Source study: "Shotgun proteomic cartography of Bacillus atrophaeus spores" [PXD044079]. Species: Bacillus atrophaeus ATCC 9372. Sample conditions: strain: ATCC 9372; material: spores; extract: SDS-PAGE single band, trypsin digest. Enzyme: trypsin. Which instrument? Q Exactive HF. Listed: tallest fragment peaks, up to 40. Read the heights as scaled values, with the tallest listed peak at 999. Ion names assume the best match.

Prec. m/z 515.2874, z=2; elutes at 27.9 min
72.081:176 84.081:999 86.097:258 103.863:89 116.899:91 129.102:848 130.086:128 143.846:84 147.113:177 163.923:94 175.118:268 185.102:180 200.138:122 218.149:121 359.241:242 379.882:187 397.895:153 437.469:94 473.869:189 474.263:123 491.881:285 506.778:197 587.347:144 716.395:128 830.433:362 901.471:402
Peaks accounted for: 175.12 y1; 359.24 y3; 474.26 y4; 587.35 y5; 716.40 y6; 830.43 y7; 901.47 y8; 200.14 b2; 506.78 parent-17^2; 84.08 imm(K-17); 86.10 imm(L/I)
First choice: KANEIDAIR, confident
Calculated mass: 1028.5615 Da
Error: -1.2 ppm
Bonds covered: 7 of 8
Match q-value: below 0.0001
Protein: Protein translocase subunit SecA (secA, A0ABM5M1H7)
Position in protein: 22-30
Precursor neutral mass: 1028.560 Da